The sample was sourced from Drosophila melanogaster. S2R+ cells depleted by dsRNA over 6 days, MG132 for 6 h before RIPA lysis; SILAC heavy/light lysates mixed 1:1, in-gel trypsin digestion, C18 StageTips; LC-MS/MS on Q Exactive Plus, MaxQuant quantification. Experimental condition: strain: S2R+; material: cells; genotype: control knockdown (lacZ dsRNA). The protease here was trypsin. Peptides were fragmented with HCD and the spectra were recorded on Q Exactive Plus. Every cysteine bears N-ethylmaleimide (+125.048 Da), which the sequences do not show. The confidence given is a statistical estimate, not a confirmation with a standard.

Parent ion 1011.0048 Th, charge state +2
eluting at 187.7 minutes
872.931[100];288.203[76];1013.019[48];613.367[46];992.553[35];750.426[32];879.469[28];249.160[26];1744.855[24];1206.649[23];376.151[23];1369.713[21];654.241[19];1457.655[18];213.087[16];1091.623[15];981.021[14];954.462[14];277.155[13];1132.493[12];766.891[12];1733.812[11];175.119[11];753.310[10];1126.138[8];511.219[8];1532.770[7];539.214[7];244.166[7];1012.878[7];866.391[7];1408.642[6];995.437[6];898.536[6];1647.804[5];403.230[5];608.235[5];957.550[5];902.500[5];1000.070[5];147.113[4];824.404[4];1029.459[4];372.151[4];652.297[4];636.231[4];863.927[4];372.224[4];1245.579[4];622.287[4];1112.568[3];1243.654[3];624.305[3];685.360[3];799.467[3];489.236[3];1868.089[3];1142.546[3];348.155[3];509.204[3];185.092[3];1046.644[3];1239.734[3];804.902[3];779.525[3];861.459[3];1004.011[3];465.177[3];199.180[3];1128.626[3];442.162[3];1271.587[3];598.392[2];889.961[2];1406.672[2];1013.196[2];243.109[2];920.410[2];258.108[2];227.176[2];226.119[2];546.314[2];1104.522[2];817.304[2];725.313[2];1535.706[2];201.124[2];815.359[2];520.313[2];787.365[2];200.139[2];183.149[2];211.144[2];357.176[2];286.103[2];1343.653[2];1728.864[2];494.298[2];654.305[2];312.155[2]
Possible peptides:
* IYPDYYDVIEHPIDLR (0.99)
PTMs: none | Monoisotopic mass: 2019.9942 Da | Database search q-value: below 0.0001
What each peak is: y_1 at 175.119, y_2 at 288.203, y_3 at 403.230, y_5 at 613.367, y_6 at 750.426, y_7 at 879.469, y_8 at 992.553, y_9 at 1091.623, y_9(2+) at 546.314, y_10 at 1206.649, y_11 at 1369.713, y_11(2+) at 685.360, y_12 at 1532.770, y_12(2+) at 766.891, y_13 at 1647.804, y_13(2+) at 824.404, y_14 at 1744.855, y_14(2+) at 872.931, y_15(2+) at 954.462, b_2 at 277.155, b_4 at 489.236, b_5 at 652.297, b_6 at 815.359, b_8 at 1029.459, b_9 at 1142.546, b_10 at 1271.587, b_11 at 1408.642, b_14 at 1733.812, y_7-H2O at 861.459, y_14-H2O(2+) at 863.927, a_2 at 249.160, a_5 at 624.305, a_6 at 787.365, int(PI-CO) at 183.149, int(PD-CO) at 185.092, int(PI) at 211.144, int(PD) at 213.087, int(YPD) at 376.151, int(DYY) at 442.162, int(YPDY) at 539.214, int(PDYYD) at 654.241, int(PDYYDV) at 753.310